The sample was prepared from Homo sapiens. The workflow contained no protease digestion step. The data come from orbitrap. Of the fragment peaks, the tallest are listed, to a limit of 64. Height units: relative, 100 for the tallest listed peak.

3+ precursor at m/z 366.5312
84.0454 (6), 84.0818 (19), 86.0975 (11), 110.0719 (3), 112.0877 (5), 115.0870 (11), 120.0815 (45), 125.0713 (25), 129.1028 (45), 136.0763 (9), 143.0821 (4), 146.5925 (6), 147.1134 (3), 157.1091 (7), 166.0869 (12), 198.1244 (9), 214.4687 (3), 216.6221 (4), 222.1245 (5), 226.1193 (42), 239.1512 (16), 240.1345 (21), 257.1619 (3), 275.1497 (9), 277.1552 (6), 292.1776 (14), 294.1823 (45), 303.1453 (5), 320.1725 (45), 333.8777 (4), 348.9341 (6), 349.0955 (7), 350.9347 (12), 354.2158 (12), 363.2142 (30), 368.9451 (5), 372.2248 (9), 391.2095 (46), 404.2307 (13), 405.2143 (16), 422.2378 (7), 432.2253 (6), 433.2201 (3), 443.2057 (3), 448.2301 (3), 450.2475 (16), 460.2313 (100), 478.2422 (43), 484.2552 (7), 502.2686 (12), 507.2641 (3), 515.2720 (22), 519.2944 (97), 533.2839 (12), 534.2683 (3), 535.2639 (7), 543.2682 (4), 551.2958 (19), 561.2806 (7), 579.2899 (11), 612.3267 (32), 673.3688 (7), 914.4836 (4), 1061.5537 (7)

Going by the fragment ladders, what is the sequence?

Precursor (3+) at m/z 366.5312: neutral mass 1096.572 Da.

From the C-terminus, the y series, with water plus one proton (19.018) as its origin:
y1 166.0869: +147.0691 = F
y2 294.1823: +128.0954 = K
y3 422.2378: +128.0555 = Q
y4 519.2944: +97.0566 = P
Step from the final y ion to the whole peptide (MH+): 578.28 = an unresolved gap

b ions, from the N-terminus, starting at a proton (1.007):
b2 320.1725: +319.1652 = a gap that could be R + Y
b3 391.2095: +71.0370 = A
b4 478.2422: +87.0327 = S
b5 579.2899: +101.0477 = T

What the steps support is [319.1652]ASTPQKF; they leave the rest open.

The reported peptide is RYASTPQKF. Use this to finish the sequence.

RY accounts for the 319.1652 gap (calc. 319.164).
The peptide's calculated mass is 1096.567 Da.

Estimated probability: 0.99
Fragment assignments:
166.0869 y_1
294.1823 y_2
422.2378 y_3
519.2944 y_4
320.1725 b_2
391.2095 b_3
478.2422 b_4
579.2899 b_5
277.1552 y_2-NH3
404.2307 y_3-H2O
405.2143 y_3-NH3
502.2686 y_4-NH3
303.1453 b_2-NH3
460.2313 b_4-H2O
561.2806 b_5-H2O
914.4836 b_8-H2O
292.1776 a_2
363.2142 a_3
450.2475 a_4
551.2958 a_5
198.1244 int(PQ-CO)
226.1193 int(PQ)
257.1619 int(QK)
354.2158 int(PQK)
84.0454 immonium Q-NH3
84.0818 immonium K-NH3
112.0877 immonium R-NH3
120.0815 immonium F
136.0763 immonium Y